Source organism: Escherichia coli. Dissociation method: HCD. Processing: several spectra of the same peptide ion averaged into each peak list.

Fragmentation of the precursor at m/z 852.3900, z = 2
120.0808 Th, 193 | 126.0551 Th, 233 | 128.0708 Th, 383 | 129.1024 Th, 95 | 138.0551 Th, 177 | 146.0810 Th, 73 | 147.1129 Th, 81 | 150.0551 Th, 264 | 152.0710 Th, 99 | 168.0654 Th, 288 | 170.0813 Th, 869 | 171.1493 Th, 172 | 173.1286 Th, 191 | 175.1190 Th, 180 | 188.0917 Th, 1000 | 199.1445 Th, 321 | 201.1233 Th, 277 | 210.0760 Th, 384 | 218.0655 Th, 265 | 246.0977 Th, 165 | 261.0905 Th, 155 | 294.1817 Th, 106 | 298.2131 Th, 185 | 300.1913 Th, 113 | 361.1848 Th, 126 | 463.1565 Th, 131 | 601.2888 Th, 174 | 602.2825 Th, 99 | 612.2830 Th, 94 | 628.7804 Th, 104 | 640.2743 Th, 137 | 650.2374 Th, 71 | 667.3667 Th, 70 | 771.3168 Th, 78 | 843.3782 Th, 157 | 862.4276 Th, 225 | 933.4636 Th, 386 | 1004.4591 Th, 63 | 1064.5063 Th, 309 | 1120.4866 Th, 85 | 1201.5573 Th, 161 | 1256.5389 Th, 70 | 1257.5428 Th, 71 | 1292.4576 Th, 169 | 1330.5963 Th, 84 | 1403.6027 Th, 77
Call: EMLEHMASTLAQ(deam)GER (prob. 99%)
Formula: C69H114N20O26S2; Calculated mass: 1702.7655 Da; Share of listed intensity explained: 25%; Cleavages seen: 8 of 14; Order not fixed by the main ion series: E1-M2, S8-Q12, G13-E14
Fragment annotation:
y_1 175.1190
b_2 261.0905
y_3 361.1848
y_11^2 601.2888
a_5 612.2830
b_5 640.2743
b_6 771.3168
prec-H2O^2 843.3782
y_8 862.4276
y_9 933.4636
y_10 1064.5063
y_11 1201.5573
y_12 1330.5963